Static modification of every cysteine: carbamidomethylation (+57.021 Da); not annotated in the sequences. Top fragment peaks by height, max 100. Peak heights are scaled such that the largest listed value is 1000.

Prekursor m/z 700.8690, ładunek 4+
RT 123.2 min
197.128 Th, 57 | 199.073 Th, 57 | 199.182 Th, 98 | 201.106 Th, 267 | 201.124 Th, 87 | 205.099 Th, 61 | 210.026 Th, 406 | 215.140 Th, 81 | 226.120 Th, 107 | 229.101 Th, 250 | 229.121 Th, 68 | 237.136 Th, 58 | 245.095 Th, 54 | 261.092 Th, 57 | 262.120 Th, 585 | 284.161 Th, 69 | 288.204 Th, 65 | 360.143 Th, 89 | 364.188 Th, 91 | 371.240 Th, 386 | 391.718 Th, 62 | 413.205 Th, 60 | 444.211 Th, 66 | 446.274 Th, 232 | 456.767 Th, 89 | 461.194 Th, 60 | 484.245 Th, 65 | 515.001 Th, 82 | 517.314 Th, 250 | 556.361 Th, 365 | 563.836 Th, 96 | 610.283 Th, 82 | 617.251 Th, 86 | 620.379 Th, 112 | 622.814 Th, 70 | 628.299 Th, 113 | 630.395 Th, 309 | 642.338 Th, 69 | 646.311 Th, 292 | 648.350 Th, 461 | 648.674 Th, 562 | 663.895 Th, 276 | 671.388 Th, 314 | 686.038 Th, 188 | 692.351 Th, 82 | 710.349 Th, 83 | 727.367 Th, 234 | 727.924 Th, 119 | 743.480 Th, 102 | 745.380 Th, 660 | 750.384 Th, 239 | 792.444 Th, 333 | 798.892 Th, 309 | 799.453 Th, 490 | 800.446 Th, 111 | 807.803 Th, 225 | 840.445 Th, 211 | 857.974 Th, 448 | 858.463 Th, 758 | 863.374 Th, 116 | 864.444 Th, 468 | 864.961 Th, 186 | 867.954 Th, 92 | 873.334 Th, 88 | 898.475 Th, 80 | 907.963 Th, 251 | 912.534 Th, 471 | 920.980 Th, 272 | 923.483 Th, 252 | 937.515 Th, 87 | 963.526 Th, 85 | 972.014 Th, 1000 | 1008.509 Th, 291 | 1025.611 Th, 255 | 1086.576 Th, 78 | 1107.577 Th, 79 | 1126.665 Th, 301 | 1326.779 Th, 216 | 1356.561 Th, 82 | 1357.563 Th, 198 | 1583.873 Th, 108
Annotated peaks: y(3) +PVR 371.240, y(5) +GK 556.361, y(6) +D 671.388, y(7) +Q 799.453, y(8) +L 912.534, y(8)^2 456.767, y(9) +L 1025.611, y(10) +T 1126.665, y(10)^2 563.836, y(11)^2 +L 620.379, y(12) +S 1326.779, y(12)^2 663.895, y(13)^2 +Q 727.924, y(14) +E 1583.873, y(14)^2 792.444, y(15)^2 +M 857.974, y(16)^2 +M 923.483, y(17)^2 +P 972.014, y(17)^3 648.350, y(18)^3 +L 686.038, b(4) 444.211, b(6) +TT 646.311, b(7) +V 745.380, b(8) +L 858.463, b(10) +PM 1086.576, y(7)-17^2 391.718, b(2)-18 226.120, b(6)-18 628.299, b(7)-18 727.367, b(7)-18^2 364.188, b(8)-18 840.445, b(9)-18 937.515, int PV 197.128, int PM-28 201.106, int TV 201.124, int LT 215.140, int PM 229.101, int ME 261.092, int PMM 360.143
Suggested sequence: DKEATTVLPMMEQSLTLLQDGKPVR - confident
Modified residues: none; Elemental formula: C120H206N32O40S2; Cleavages seen: 17 of 24; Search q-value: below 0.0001; Measured neutral mass: 2799.447 Da; Order not shown by the fragments: D1-A4, G21-K22, P23-R25
Probable co-eluting peptide: HIYDNYGFDTEILAASIR, charge 3, m/z 700.01; its peaks: y(2) 288.204, y(4) 446.274, y(5) 517.314, y(6) 630.395, y(7) 743.480, b(7) 863.374

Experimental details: The digest was prepared with trypsin. What were the spectra measured on? Q Exactive.